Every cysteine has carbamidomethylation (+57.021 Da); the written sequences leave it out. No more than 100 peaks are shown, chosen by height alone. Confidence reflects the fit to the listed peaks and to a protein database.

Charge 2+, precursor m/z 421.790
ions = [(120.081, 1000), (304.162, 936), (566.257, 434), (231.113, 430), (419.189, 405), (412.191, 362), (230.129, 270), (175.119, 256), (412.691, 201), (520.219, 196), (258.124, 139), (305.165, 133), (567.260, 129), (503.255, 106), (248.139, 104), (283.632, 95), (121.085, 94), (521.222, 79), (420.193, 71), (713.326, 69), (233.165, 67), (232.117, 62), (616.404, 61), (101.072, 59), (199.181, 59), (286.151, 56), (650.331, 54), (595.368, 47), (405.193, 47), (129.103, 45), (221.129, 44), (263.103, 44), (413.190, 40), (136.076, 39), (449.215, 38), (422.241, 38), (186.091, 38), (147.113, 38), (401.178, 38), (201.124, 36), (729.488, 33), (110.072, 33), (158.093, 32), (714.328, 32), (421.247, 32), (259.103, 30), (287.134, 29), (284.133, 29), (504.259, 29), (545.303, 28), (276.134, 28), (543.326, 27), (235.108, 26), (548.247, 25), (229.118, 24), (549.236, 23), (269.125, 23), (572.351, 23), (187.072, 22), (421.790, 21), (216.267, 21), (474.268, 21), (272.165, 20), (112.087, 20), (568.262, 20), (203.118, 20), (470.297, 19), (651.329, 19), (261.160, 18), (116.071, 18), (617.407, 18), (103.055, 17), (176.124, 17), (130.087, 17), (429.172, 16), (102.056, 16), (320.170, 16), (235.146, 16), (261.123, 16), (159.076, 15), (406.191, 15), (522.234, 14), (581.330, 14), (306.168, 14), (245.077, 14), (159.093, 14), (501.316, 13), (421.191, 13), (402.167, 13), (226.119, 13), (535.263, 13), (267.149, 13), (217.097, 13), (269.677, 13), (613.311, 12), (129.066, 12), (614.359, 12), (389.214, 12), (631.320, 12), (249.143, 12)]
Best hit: IIKDILK
Match confidence: 0.90
Chemical formula: C40H75N9O10
Matched intensity: 4%
Cleavages seen: 4 of 6
Precursor neutral mass: 841.565 Da
Residues whose order the peaks leave open: K3-D4
What each peak is: y1-H2O 129.103 | y1-NH3 130.087 | y1 147.113 | a2 199.181 | precursor++ 421.790 | b4 470.297 | y5 616.404 | y5 isotope 617.407 | y6 729.488

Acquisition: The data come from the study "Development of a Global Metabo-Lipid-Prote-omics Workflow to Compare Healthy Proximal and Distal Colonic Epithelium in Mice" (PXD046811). The sample originates from Mus musculus. Sample details: genotype: wild type; health: healthy. Digestion: trypsin. Acquisition: HCD on Q Exactive HF-X.